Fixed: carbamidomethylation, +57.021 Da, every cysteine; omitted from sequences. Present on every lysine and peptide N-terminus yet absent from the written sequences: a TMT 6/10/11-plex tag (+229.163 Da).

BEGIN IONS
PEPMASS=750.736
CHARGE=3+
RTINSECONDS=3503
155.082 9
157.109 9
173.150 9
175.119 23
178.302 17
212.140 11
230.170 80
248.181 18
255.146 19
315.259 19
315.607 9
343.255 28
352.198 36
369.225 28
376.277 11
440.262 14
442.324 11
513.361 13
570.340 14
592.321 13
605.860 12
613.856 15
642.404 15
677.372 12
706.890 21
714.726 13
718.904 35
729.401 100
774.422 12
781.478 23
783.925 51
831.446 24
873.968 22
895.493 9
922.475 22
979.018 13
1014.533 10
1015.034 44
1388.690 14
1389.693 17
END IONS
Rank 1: IVAERPGTNSTGPGPM[Oxidation]APPR
Match confidence: 90%
Alternative assignments: n/a
Modifications: oxidation on M16 | Formula: C93[13C]4H161N28[15N]O30S | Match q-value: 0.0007 | Protein: Transcription intermediary factor 1-beta (Trim28, Q62318) | Species: Mus musculus | Neutral mass: 2249.186 Da | Residues whose order the peaks leave open: R5-G12, P13-G14, P15-M16
Marked peaks: 157.109: y1-H2O; 175.119: y1; 230.170: cleaved tag; 255.146: y2-NH3; 315.259: a1; 343.255: b1; 352.198: y3-NH3; 369.225: y3; 440.262: y4; 442.324: b2; 513.361: b3; 642.404: b4; 677.372: y7-CH4SO; 706.890: b12++; 729.401: precursor-CH4SO+++; 774.422: y8-CH4SO; 781.478: b5-NH3; 783.925: b14++; 831.446: y9-CH4SO; 1388.690: y15-CH4SO; 1389.693: y15-CH4SO 13C

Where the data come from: In terms of species, the sample is from Mus musculus. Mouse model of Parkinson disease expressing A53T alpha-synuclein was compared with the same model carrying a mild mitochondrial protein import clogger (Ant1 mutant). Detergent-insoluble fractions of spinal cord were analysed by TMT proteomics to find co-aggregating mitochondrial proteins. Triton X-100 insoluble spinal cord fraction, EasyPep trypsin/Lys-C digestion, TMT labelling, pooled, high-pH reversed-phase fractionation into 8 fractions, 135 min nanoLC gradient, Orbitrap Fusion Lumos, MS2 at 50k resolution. Sample conditions: material: spinal cord, Triton X-100 insoluble fraction; extract: 0.5% Triton X-100 insoluble fraction. The peptides result from digestion with trypsin. Recorded on Orbitrap Fusion Lumos.